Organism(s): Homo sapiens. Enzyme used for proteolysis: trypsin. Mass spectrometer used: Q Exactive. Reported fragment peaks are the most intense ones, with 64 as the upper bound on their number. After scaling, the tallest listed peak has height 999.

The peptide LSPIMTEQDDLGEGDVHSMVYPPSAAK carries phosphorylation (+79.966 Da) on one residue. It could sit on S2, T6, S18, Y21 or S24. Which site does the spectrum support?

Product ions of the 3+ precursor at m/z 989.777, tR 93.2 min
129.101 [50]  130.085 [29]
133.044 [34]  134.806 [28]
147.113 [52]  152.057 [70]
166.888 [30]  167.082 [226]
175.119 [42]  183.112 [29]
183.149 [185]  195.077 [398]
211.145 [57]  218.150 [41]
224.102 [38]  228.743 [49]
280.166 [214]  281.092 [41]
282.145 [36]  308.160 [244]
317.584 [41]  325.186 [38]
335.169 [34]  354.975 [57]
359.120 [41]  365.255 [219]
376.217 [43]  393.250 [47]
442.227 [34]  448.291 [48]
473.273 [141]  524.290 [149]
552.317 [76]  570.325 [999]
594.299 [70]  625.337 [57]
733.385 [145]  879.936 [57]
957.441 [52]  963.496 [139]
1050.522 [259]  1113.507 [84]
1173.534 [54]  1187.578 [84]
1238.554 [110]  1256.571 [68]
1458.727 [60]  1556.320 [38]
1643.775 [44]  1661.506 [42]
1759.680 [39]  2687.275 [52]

The site turns out to be S2: LS[Phospho]PIMTEQDDLGEGDVHSMVYPPSAAK. Modification at S2 explains b2 at 281.092, y22 2+ at 1173.534 and y25 at 2687.275; modification at T6 does not. Ion(s) y11 2+ at 594.299, y10 at 1050.522 and y11 at 1187.578: match for S2, no match for S18. Looking at y7 at 733.385, y9 at 963.496 and y10 at 1050.522, the match is with S2, not with Y21.

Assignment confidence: near certain
Assignments:
ion	m/z
y6	570.325
y10	1050.522
b3-H3PO4	280.166
internal-PI-CO	183.149
b5-H3PO4	524.290
y7	733.385
y5	473.273
y9	963.496
y11	1187.578
y6-H2O	552.317
y11 2+	594.299
y14	1458.727
b6-H3PO4	625.337
internal-PI	211.145
y22 2+	1173.534
y25	2687.275
y1	147.113
y1-H2O	129.101
b4-H3PO4	393.250
y4	376.217
y2	218.150
internal-QDD	359.120
b2	281.092
internal-PPS	282.145
y1-NH3	130.085
b2-H3PO4	183.112